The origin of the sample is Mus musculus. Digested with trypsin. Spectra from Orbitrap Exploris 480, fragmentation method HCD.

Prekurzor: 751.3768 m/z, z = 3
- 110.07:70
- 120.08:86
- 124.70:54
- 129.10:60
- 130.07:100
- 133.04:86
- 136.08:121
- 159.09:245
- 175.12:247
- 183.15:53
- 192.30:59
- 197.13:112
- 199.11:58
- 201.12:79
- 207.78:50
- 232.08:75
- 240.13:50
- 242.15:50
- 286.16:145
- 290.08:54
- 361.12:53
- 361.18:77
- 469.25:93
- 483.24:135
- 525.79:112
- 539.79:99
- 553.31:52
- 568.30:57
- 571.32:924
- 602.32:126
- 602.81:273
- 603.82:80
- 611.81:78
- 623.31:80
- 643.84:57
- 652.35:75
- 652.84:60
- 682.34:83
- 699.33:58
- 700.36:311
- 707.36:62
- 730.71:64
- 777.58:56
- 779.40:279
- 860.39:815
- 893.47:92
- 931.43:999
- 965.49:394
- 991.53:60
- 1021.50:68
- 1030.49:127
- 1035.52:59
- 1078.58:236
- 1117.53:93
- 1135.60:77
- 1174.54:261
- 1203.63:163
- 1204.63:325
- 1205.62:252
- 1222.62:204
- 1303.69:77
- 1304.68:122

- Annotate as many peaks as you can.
  - H immonium, 110.07
- C(cam) immonium, 133.04
- W immonium, 159.09
- y1, 175.12
- b2, 201.12
- internal AC[Carbamidomethyl], 232.08
- y5++, 286.16
- internal C[Carbamidomethyl]E, 290.08
- internal AC[Carbamidomethyl]E, 361.12
- y3, 361.18
- b9++, 483.24
- b10++, 539.79
- y5-H2O, 553.31
- b11++, 568.30
- y5, 571.32
- b12-H2O++, 602.81
- b12++, 611.81
- b6, 623.31
- b13-H2O++, 652.35
- y6-H2O, 682.34
- y6, 700.36
- b8, 779.40
- y7, 860.39
- y8, 931.43
- b9, 965.49
- y9, 1030.49
- y10, 1117.53
- b11, 1135.60
- y11, 1174.54
- b12, 1222.62
- b13-H2O, 1303.69
- b13-H2O iso1, 1304.68

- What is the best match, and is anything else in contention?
  LSDVAHGVWIGSVAC[Carbamidomethyl]EPLADR, probability 99%

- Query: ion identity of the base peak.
  m/z 931.43 is y8: the last 8 residues (ACEPLADR), charge 1+.

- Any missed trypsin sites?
  The peptide contains none.